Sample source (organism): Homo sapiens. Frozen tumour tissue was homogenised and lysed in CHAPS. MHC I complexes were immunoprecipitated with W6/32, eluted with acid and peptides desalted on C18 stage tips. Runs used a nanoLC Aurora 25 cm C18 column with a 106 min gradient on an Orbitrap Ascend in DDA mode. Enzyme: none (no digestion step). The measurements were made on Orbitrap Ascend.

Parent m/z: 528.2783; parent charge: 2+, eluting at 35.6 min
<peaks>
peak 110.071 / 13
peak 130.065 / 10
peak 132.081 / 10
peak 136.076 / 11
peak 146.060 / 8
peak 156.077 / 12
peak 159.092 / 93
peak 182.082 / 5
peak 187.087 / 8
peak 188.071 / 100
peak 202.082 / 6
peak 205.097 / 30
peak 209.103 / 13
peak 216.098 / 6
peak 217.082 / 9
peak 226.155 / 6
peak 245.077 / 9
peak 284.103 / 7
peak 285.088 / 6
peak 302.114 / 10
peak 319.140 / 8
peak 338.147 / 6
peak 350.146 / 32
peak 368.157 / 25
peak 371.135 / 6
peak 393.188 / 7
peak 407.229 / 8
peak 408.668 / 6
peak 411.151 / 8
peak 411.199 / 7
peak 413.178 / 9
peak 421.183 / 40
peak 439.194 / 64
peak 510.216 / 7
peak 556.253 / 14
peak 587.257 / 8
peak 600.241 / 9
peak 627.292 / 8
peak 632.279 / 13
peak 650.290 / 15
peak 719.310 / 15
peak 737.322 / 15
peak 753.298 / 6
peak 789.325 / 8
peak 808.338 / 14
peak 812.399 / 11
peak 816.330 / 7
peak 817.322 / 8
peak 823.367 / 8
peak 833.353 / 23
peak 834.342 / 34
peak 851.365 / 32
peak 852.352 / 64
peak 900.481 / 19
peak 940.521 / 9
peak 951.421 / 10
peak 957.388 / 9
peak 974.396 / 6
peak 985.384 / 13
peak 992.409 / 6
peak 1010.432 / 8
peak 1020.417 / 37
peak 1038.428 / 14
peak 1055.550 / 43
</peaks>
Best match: DERLTTIAH - 85%
Mods: none; Molecular formula: C44H74N14O16; Theoretical neutral mass: 1054.5407 Da; Precursor error: +1.3 ppm; Explained intensity: 13%; Bond coverage: 3 of 8; Protein match: BRCA2-interacting transcriptional repressor EMSY (EMSY, Q7Z589); Location: 73-81; Protein's organism: Homo sapiens; Order not fixed by the main ion series: R3-A8
Interpreted peaks:
110.071 → H immonium
156.077 → y1
209.103 → y2-H2O
217.082 → a2
245.077 → b2
812.399 → b7-NH3
900.481 → b8
940.521 → y8
1055.550 → precursor